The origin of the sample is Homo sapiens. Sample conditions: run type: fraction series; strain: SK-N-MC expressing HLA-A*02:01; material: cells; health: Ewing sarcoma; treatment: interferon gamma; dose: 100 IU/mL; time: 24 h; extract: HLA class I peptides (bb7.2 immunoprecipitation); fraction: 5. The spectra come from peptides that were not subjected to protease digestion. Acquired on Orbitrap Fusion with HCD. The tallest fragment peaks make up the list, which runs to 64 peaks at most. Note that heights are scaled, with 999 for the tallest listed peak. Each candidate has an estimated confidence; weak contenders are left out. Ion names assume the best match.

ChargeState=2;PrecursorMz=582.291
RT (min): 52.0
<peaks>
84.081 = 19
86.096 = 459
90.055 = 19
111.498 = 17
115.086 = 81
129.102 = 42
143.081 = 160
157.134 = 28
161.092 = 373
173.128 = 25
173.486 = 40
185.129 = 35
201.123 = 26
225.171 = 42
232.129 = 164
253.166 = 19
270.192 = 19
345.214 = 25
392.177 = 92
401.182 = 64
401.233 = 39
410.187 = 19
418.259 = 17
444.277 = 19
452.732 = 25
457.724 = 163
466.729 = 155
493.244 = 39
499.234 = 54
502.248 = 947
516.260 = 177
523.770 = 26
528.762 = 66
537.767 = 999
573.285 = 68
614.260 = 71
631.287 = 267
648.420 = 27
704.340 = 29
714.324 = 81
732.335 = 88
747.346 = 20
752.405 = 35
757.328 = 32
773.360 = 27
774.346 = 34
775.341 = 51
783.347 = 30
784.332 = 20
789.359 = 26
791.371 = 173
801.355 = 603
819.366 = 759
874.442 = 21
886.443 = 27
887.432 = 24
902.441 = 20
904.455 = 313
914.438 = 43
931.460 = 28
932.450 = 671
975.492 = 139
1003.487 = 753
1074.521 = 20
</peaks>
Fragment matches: 90.055 -> y1 +A | 161.092 -> y2 +A | 232.129 -> y3 +A | 345.214 -> y4 +I | 270.192 -> b2 +RL | 401.233 -> b3 +M | 516.260 -> b4 +D | 631.287 -> b5 +D | 732.335 -> b6 +T | 819.366 -> b7 +S | 410.187 -> b7++ | 932.450 -> b8 +I | 466.729 -> b8++ | 1003.487 -> b9 +A | 502.248 -> b9++ | 1074.521 -> b10 +A | 537.767 -> b10++ | 143.081 -> y2-H2O | 253.166 -> b2-NH3 | 499.234 -> b4-NH3 | 614.260 -> b5-NH3 | 714.324 -> b6-H2O | 801.355 -> b7-H2O | 401.182 -> b7-H2O++ | 914.438 -> b8-H2O | 457.724 -> b8-H2O++ | 493.244 -> b9-H2O++ | 528.762 -> b10-H2O++ | 704.340 -> a6 | 791.371 -> a7 | 904.455 -> a8 | 975.492 -> a9 | 573.285 -> precursor-H2O++ | 157.134 -> internal IA-CO | 173.128 -> internal SI-CO | 185.129 -> internal IA | 201.123 -> internal SI | 86.096 -> Imm-L/I
Possible sequences:
1. RLMDDTSIAAA 99%
Chemical formula: C47H82N14O18S
Calculated mass: 1162.5652 Da
Intensity explained: 91%
Bond coverage: 9 of 10
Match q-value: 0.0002
Order not shown by the fragments: R1-L2